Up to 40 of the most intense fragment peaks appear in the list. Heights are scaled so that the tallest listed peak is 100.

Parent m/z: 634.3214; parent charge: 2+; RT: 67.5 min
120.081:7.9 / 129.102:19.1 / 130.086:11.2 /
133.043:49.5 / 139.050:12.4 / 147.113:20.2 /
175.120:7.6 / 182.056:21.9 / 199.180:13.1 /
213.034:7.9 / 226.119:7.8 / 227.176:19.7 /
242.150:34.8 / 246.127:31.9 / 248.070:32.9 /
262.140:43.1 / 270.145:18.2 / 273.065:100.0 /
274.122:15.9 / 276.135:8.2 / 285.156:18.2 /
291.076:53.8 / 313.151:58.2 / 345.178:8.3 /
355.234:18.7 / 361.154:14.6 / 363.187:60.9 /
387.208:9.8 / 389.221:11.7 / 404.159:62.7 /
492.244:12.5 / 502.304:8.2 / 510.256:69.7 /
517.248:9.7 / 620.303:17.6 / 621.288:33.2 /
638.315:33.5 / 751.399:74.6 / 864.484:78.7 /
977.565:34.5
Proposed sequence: [Carbamyl]-SC[Carbamidomethyl]LLLQFTDK
ID confidence: 0.99
Not ruled out: -
Modified residues: carbamylation on the N-terminus and carbamidomethylation on C2 | Calculated mass: 1266.6278 Da | Share of listed intensity explained: 83% | Cleavages seen: 8 of 9 | Neutral mass: 1266.628 Da | Residues whose order the peaks leave open: S1-C2
Fragment matches: 273.065 b(2)-H2O; 864.484 y(7); 751.399 y(6); 510.256 y(4); 404.159 b(3); 363.187 y(3); 291.076 b(2); 133.043 imm C(cam); 262.140 y(2); 242.150 internal LQ; 977.565 y(8); 638.315 y(5); 621.288 y(5)-NH3; 246.127 internal C[Carbamidomethyl]L-CO; 147.113 y(1); 227.176 internal LL; 129.102 y(1)-H2O; 355.234 internal LLQ; 620.303 y(5)-H2O; 274.122 internal C[Carbamidomethyl]L; 199.180 internal LL-CO; 492.244 y(4)-H2O; 389.221 internal LQF; 130.086 y(1)-NH3; 387.208 internal C[Carbamidomethyl]LL; 517.248 b(4); 345.178 y(3)-H2O; 276.135 internal QF; 502.304 internal LLQF; 120.081 imm F

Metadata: Sample source (organism): Homo sapiens. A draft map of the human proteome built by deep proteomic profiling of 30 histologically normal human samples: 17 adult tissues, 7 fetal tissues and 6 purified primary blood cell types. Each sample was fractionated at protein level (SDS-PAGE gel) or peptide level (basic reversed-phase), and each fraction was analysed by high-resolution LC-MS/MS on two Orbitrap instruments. Sample conditions: clinical group: histologically normal; time: adult; material: monocytes; extract: basic reversed-phase peptide fractionation; method: basic reversed-phase fractionation, LTQ Orbitrap Elite; fraction: 19. Protease used: trypsin. The technique used to fragment the peptides was HCD.